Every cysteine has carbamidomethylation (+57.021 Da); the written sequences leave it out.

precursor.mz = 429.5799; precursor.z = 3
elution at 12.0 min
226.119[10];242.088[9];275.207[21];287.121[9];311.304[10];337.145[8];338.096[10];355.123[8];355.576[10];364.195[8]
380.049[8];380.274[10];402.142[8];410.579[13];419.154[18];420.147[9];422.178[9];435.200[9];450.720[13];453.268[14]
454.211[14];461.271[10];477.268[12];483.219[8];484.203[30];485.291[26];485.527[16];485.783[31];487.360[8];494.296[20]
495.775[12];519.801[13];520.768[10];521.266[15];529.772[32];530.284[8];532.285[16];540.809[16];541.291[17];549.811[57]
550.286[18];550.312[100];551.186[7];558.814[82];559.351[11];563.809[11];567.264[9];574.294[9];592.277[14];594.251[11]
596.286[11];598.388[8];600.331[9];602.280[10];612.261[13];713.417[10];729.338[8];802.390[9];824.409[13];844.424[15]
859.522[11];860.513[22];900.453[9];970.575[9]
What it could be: {"GLEQDKEVLKK": "very strong"}
Formula: C56H99N15O19
Monoisotopic mass: 1285.7242 Da
Matched intensity: 26%
Bond coverage: 5 of 10
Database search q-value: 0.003
From protein: Pericentrin (PCNT, O95613)
Residues: 1594-1604
Protein's organism: Homo sapiens
Precursor neutral mass: 1285.718 Da
Explained peaks:
226.119[10] unknown;242.088[9] unknown;275.207[21] y_2;287.121[9] unknown;311.304[10] unknown;337.145[8] unknown;338.096[10] unknown;355.123[8] unknown;355.576[10] unknown;364.195[8] unknown
380.049[8] unknown;380.274[10] unknown;402.142[8] unknown;410.579[13] unknown;419.154[18] unknown;420.147[9] unknown;422.178[9] unknown;435.200[9] unknown;450.720[13] unknown;453.268[14] unknown
454.211[14] unknown;461.271[10] unknown;477.268[12] unknown;483.219[8] unknown;484.203[30] unknown;485.291[26] y_8-H2O++;485.527[16] unknown;485.783[31] y_8-NH3++;487.360[8] y_4;494.296[20] y_8++
495.775[12] unknown;519.801[13] unknown;520.768[10] unknown;521.266[15] unknown;529.772[32] unknown;530.284[8] unknown;532.285[16] unknown;540.809[16] unknown;541.291[17] unknown;549.811[57] y_9-H2O++
550.286[18] unknown;550.312[100] unknown;551.186[7] unknown;558.814[82] y_9++;559.351[11] unknown;563.809[11] unknown;567.264[9] unknown;574.294[9] unknown;592.277[14] unknown;594.251[11] unknown
596.286[11] unknown;598.388[8] y_5-H2O;600.331[9] unknown;602.280[10] unknown;612.261[13] unknown;713.417[10] unknown;729.338[8] unknown;802.390[9] unknown;824.409[13] unknown;844.424[15] unknown
859.522[11] y_7;860.513[22] unknown;900.453[9] unknown;970.575[9] unknown

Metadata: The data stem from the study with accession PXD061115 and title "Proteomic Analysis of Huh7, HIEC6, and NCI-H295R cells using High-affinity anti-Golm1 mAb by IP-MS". The sample originates from Homo sapiens. Conditions of this sample: strain: HIEC-6; treatment: control IgG pull-down; extract: immunoprecipitation. The proteins had been digested by trypsin. Measured on Bruker Daltonics timsTOF series.